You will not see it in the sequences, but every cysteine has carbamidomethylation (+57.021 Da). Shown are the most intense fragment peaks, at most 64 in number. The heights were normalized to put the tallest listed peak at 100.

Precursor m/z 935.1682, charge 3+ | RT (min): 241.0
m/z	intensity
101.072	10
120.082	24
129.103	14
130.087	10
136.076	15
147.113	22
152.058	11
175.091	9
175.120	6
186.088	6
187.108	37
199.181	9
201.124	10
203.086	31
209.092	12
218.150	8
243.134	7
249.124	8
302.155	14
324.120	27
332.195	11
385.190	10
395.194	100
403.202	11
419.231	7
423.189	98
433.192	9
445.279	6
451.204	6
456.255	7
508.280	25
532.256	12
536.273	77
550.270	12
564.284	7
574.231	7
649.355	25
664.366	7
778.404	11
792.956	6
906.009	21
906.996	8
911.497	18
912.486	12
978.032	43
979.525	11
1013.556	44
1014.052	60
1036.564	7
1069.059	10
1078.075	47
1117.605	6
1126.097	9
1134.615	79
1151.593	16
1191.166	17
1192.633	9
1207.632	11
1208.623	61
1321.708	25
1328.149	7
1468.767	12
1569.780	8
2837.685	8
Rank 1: [-17.0265]-QPDVILEASGPEAIQIRDTLTQLNAK
Confidence: 99%
Competing matches: n/a
Modifications: cyclisation to pyroglutamate on the N-terminus
Calculated mass: 2802.4763 Da
Precursor mass error: +2.3 ppm
Share of listed intensity explained: 63%
Protein match: Utrophin (UTRN, P46939)
Neutral mass: 2802.483 Da
Order not fixed by the main ion series: Q1-P2, S9-G10, P11-E12, A13-Q22
Fragment matches: {"Q immonium": 101.072, "y1-H2O+": 129.103, "y1-NH3+": 130.087, "y1+": 147.113, "internal-NA": 186.088, "y2-NH3+": 201.124, "b2+": 209.092, "y2+": 218.150, "internal-LE": 243.134, "b3+": 324.120, "y3+": 332.195, "a4+": 395.194, "b4+": 423.189, "y4+": 445.279, "a5+": 508.280, "b5+": 536.273, "b6+": 649.355, "b7+": 778.404, "y14++": 792.956, "y16++": 906.009, "y18++": 978.032, "y19++": 1013.556, "y19++ iso1": 1014.052, "y20-H2O++": 1069.059, "y20++": 1078.075, "y21-NH3++": 1126.097, "y21++": 1134.615, "y22++": 1191.166}

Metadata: Sampled organism(s): Homo sapiens. Sample details: material: cells; extract: HLA class I bound peptides (immunoprecipitation); fraction: SCX fraction 1. Peptides were fragmented with HCD.